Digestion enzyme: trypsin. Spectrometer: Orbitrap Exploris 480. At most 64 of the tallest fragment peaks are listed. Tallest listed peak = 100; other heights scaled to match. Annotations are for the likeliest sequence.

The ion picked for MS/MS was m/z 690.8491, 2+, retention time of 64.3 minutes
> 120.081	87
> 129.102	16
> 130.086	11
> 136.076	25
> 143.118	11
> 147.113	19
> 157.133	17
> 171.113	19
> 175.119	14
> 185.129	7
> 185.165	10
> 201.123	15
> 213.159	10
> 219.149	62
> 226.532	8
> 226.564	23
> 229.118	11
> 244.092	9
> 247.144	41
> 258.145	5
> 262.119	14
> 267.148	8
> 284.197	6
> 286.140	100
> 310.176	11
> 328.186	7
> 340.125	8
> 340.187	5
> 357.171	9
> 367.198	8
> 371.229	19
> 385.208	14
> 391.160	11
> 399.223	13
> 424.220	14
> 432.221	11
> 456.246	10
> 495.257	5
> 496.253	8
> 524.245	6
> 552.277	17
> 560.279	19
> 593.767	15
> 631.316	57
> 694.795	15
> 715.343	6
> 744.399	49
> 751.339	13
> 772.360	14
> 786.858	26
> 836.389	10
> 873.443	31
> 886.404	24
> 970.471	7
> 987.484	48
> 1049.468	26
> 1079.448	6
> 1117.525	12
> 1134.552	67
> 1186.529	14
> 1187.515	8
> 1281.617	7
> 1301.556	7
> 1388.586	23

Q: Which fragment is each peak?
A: {"175.119": "y1", "432.221": "y3", "560.279": "y4", "631.316": "y5", "744.399": "y6", "873.443": "y7", "987.484": "y8", "1134.552": "y9", "1281.617": "y10", "247.144": "b2", "1117.525": "y9-NH3", "219.149": "a2", "157.133": "internal LA-CO", "185.129": "internal LA", "244.092": "internal NE", "262.119": "internal FN", "391.160": "internal FNE", "120.081": "imm F"}

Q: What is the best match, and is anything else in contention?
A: VFFNELAQQER (0.99)
Likely also present: IGDLVAISDHYNGYGAGGYK (3+), giving y1 147.113, b2 171.113, b3 286.140, y2 310.176, y3 367.198, b4 399.223, y4 424.220, y5 495.257, y6 552.277, y7 715.343, y8 772.360, y9 886.404, y10 1049.468, y11 1186.529, y12 1301.556, y13 1388.586